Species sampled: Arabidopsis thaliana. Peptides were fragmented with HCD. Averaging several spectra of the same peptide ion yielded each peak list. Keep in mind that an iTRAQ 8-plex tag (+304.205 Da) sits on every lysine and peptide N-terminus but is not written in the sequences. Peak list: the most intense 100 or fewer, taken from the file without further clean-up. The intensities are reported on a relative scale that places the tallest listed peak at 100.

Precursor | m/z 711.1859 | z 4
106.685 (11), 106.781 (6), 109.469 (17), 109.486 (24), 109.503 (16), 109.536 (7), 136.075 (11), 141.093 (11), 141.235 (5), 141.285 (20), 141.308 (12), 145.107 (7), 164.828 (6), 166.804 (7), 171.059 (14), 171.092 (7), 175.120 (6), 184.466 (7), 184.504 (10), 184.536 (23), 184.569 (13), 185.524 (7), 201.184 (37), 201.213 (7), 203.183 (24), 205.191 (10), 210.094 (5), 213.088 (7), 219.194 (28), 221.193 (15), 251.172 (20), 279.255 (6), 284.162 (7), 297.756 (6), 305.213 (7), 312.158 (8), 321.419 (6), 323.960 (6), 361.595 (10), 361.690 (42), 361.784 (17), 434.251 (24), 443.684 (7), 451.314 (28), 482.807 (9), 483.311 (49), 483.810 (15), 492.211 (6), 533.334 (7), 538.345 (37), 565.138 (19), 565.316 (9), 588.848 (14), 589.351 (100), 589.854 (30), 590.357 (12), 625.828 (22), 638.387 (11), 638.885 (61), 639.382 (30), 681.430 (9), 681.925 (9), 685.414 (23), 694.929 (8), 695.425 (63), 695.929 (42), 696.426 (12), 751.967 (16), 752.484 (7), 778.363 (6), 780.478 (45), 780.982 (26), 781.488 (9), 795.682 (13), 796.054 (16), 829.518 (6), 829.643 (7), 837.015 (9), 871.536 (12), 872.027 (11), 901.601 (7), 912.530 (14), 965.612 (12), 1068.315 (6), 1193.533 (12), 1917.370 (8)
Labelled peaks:
int. PD	213.088
whole tag	305.213
int. PDV	312.158
b1+	434.251
y1+	451.314
b3++	483.311
b3++ M+1	483.810
y2+	538.345
b5++	589.351
b5++ M+1	589.854
b5++ M+2	590.357
b6++	638.885
b6++ M+1	639.382
y3+	685.414
b7++	695.425
b7++ M+1	695.929
b7++ M+2	696.426
b8++	751.967
b9++	780.478
b9++ M+1	780.982
b9++ M+2	781.488
b10++	837.015
b11-H2O++	871.536
b11-NH3++	872.027
y6+	912.530
b3+	965.612
Assignment: EVKPDVLLGLSAVGGLFSK
Probability correct: 0.99
PTMs: only the fixed ones
Chemical formula: C110[13C]21H221N30[15N]3O35
Matched intensity: 50%
Bonds covered: 12 of 18
Species: Arabidopsis thaliana
Stretches of unproven order: V2-K3, P4-D5, S11-V13, G14-L16